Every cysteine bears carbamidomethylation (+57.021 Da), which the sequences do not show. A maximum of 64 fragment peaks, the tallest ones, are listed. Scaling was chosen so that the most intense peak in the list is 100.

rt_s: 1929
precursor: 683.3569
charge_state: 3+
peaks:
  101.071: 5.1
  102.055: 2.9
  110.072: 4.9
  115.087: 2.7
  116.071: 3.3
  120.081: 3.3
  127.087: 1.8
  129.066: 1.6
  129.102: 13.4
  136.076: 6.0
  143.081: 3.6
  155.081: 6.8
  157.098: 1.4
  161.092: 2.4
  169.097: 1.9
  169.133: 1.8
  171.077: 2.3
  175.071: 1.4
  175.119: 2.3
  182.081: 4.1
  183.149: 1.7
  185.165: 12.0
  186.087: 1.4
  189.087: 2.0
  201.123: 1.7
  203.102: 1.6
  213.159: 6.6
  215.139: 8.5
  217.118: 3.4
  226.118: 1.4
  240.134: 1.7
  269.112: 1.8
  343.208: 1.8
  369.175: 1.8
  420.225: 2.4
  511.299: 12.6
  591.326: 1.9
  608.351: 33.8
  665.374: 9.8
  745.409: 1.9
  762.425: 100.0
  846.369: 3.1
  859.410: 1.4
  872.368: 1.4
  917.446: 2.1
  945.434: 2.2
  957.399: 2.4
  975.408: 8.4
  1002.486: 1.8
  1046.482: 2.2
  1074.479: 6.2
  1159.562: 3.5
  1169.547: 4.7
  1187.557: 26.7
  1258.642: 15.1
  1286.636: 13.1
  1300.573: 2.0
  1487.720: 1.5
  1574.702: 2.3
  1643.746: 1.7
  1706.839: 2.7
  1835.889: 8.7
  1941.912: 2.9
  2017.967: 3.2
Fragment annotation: y1 +R at 175.119 | y3 +PA at 343.208 | y5 +PA at 511.299 | y6 +P at 608.351 | y7 +G at 665.374 | y8 +P at 762.425 | y18 at 1706.839 | y19 +E at 1835.889 | b2 +LV at 213.159 | b10 at 1002.486 | b12 +QG at 1187.557 | b13 +V at 1286.636 | y6-NH3 at 591.326 | b12-H2O at 1169.547 | a2 at 185.165 | a12 at 1159.562 | a13 at 1258.642 | int. PG-CO at 127.087 | int. GV-CO at 129.102 | int. PG at 155.081 | int. GV at 157.098 | int. PA at 169.097 | int. SS at 175.071 | int. QG at 186.087 | int. APA at 240.134 | int. PGPPA at 420.225 | Q immonium at 101.071 | E immonium at 102.055
Leading candidate: LVEGERSSGSQGVPGPPAPAR (almost certain, 99%)
Modified residues: none | Monoisotopic mass: 2047.0447 Da | Precursor error: +2.1 ppm | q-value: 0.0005 | Protein: PDZ domain-containing protein GIPC2 (Gipc2, Q9Z2H7) | Precursor neutral mass: 2047.049 Da | Stretches of unproven order: L1-V2, G4-S10, Q11-G12, P17-A18, P19-A20

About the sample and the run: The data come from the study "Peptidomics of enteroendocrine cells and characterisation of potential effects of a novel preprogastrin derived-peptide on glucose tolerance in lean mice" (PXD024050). Organism(s): Mus musculus. The peptides were analyzed without enzymatic digestion. Instrument used: Q Exactive.